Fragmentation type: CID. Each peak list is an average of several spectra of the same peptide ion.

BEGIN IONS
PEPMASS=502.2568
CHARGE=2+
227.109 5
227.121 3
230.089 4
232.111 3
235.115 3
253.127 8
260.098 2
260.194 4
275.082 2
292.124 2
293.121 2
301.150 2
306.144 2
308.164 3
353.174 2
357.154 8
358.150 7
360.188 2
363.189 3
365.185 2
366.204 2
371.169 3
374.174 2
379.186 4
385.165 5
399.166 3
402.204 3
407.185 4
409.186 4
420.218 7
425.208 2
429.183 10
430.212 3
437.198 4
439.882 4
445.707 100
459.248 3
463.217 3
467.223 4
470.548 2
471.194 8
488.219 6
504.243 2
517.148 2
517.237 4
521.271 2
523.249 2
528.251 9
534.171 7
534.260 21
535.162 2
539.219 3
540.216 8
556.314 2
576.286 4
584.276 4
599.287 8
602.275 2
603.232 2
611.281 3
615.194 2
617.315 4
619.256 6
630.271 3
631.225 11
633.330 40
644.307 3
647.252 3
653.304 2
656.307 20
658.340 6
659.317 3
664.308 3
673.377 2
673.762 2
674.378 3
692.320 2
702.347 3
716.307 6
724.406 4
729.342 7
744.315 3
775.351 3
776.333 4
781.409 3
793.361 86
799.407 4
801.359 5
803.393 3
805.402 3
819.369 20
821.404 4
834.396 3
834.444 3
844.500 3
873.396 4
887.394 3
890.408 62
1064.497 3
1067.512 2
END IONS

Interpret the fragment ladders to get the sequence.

Precursor m/z 502.2568, charge 2+, neutral mass 1002.499 Da.

y fragments, read from the C-terminus, starting with one water and one proton (19.018):
y2 260.194: +241.176 = a gap (could be K + L/I, in either order)
y 420.218: +160.024 = a gap (could be C + G, in either order)
y 534.260: +114.042 = N
y 633.330: +99.070 = V
y 793.361: +160.031 = a gap (could be C + G, in either order)
y 890.408: +97.047 = P
Interval from the last y ion to the full peptide (MH+): 113.10 = L/I

b ions read from the N-terminal end; the starting point is a proton (1.007):
b 371.169: +370.162 = a gap (residues unknown)
b 584.276: +213.107 = a gap (could be G + R, or N + V, in either order)
b 744.315: +160.039 = a gap (could be C + G, in either order)
What remains between the final b ion and the whole peptide (MH+, less water)? 241.18 = a gap (could be K + L/I, in either order)

Putting the steps together: LP(160.031 Da)VN(160.039 Da)(241.176 Da). This is not a full sequence. Leu and Ile weigh the same, so both are written L.

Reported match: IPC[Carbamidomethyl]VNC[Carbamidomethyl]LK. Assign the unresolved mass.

160.031 = C[Carbamidomethyl] (calculated 160.031)
160.039 = C[Carbamidomethyl] (calculated 160.031)
241.176 = LK (calculated 241.179)
The whole peptide comes to 1002.499 Da, against 1002.499 measured.

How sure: very strong, 99%
Peak labels: 232.11 internal C[Carbamidomethyl]V-CO; 260.10 internal C[Carbamidomethyl]V; 260.19 y2; 357.15 internal PC[Carbamidomethyl]V; 371.17 b3; 402.20 y3-H2O; 420.22 y3; 437.20 y7-NH3²⁺; 445.71 y7²⁺; 471.19 internal PC[Carbamidomethyl]VN; 517.24 y4-NH3; 534.17 internal C[Carbamidomethyl]VNC[Carbamidomethyl]; 534.26 y4; 584.28 b5; 631.23 internal PC[Carbamidomethyl]VNC[Carbamidomethyl]; 633.33 y5; 716.31 a6; 744.32 b6; 776.33 y6-NH3; 793.36 y6; 873.40 y7-NH3; 890.41 y7